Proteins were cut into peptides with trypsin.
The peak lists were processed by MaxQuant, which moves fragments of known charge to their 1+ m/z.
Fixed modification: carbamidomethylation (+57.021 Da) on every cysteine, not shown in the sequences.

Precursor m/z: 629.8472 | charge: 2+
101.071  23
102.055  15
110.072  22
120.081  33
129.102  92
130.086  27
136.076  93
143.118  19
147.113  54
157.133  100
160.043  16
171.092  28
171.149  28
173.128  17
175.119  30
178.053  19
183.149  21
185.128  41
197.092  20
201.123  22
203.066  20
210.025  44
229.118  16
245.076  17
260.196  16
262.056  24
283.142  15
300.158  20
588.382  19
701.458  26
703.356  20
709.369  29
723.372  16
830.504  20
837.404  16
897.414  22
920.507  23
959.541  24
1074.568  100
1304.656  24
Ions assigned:
| m/z | ion |
|---|---|
| 1074.568 | y(9) |
| 157.133 | a(2) |
| 129.102 | y(1)-H2O |
| 147.113 | y(1) |
| 185.128 | b(2) |
| 130.086 | y(1)-NH3 |
| 701.458 | y(6) |
| 959.541 | y(8) |
| 300.158 | b(3) |
| 830.504 | y(7) |
| 588.382 | y(5) |
| 102.055 | imm(E) |
Proposed sequence: ALDEELAKLEK - 99%
Molecular formula: C55H95N13O20
Intensity explained: 44%
Cleavages seen: 6 of 10
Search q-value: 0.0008